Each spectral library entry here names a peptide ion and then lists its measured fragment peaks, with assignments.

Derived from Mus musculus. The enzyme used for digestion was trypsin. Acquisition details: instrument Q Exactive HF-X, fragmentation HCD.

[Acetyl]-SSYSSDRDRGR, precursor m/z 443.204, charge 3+
92.15 4
102.06 42 a(1)
130.05 41 b(1)
136.08 100 immonium Y
157.11 14 y(1)-H2O
194.62 27 y(3)++
199.07 36 b(2)-H2O
214.97 25
220.46 16
223.11 51 int. SY-CO
232.14 11 y(2)
251.10 8 int. SY
321.18 9 y(5)-H2O++
321.68 11 y(5)-NH3++
330.19 26 y(5)++
371.18 15 y(9)+++
388.24 13 y(3)
400.19 49 y(10)+++
465.73 27 y(8)-H2O++
466.22 61 y(8)-NH3++
474.74 24 y(8)++
547.75 27 y(9)-NH3++
556.26 17 y(9)++
590.78 27 y(10)-H2O++
591.27 39 y(10)-NH3++
599.77 19 y(10)++
Est. probability: 0.99